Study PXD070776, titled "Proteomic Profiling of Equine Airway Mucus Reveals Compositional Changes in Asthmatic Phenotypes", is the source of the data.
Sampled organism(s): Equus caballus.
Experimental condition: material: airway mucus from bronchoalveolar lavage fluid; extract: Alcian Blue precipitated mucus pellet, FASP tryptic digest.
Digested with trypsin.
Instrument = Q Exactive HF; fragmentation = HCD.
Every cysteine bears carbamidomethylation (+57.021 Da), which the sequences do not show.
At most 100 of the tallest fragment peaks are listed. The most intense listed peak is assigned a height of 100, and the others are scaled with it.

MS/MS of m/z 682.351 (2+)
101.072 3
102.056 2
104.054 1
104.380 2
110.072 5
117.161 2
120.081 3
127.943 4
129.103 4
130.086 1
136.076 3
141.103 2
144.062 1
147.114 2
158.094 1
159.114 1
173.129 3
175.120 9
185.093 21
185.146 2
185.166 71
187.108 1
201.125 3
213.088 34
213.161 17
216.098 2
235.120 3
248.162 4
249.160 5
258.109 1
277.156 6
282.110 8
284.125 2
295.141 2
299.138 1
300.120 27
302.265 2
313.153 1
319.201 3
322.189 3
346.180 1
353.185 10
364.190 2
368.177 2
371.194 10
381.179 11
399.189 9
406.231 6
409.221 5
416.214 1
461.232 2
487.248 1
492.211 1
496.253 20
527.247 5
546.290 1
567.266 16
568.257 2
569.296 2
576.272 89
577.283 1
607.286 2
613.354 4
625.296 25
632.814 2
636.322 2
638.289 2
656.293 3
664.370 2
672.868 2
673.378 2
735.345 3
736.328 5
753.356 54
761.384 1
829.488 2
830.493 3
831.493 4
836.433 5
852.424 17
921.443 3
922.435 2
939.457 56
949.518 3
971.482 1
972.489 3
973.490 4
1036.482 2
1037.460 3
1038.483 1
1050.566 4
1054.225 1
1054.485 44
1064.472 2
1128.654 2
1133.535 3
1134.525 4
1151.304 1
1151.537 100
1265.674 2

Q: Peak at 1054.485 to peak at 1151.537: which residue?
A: Subtraction gives 97.052, which matches the residue mass of proline (P) (97.053).

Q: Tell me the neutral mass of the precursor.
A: With 1.00728 as the proton mass, (m/z − 1.00728) × 2 = 1362.687 Da.

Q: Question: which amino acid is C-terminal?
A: The residue is arginine (R).

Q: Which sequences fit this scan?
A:
#1 VIPDSVQESSFR (confidence 99%)

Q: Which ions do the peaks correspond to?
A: Q immonium at 101.072, E immonium at 102.056, F immonium at 120.081, y1-NH3+ at 158.094, SV-CO internal at 159.114, y1+ at 175.120, PD-CO internal at 185.093, a2+ at 185.166, SV internal at 187.108, PD internal at 213.088, b2+ at 213.161, QE internal at 258.109, PDS-H2O internal at 282.110, PDS internal at 300.120, y2+ at 322.189, y6-H2O++ at 368.177, PDSV internal at 399.189, y3+ at 409.221, y4+ at 496.253, PDSVQ internal at 527.247, y10-H2O++ at 567.266, y10++ at 576.272, y5-H2O+ at 607.286, y5+ at 625.296, y11++ at 632.814, PDSVQE internal at 656.293, y6-H2O+ at 735.345, y6-NH3+ at 736.328, y6+ at 753.356, y7+ at 852.424, y8-H2O+ at 921.443, y8-NH3+ at 922.435, y8+ at 939.457, y9-H2O+ at 1036.482, y9-NH3+ at 1037.460, y9+ at 1054.485, y10-H2O+ at 1133.535, y10+ at 1151.537